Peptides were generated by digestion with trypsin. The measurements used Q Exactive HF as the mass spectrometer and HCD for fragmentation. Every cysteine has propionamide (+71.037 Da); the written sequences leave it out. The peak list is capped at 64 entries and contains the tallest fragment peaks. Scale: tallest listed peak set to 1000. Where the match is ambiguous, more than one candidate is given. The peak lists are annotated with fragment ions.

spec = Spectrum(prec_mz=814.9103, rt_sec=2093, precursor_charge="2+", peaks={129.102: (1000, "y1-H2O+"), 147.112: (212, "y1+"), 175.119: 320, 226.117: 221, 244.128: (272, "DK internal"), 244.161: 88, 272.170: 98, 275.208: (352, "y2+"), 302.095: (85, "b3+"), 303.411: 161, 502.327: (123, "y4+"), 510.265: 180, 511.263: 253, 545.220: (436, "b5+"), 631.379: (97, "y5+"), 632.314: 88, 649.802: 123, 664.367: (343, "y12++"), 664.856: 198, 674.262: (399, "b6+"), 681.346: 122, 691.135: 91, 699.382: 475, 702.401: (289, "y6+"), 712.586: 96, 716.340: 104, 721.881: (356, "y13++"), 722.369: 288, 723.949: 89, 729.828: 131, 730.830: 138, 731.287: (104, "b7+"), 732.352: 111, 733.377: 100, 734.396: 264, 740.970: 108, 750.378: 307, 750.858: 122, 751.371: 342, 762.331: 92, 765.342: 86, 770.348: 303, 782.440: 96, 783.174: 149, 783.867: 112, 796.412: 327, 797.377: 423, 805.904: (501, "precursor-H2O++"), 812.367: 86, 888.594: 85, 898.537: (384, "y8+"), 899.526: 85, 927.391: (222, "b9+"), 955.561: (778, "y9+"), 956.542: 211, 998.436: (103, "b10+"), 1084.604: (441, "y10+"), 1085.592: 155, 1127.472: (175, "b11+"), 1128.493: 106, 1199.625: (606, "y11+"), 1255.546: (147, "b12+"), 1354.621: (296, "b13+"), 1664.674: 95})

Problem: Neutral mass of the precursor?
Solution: 1627.806 Da, i.e. (m/z − 1.00728) × 2.

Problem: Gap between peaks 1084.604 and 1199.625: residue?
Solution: For a gap of 115.021, the match is aspartate (D), with residue mass 115.027.

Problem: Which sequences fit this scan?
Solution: GEDKDEGPVAEQVKK (0.99)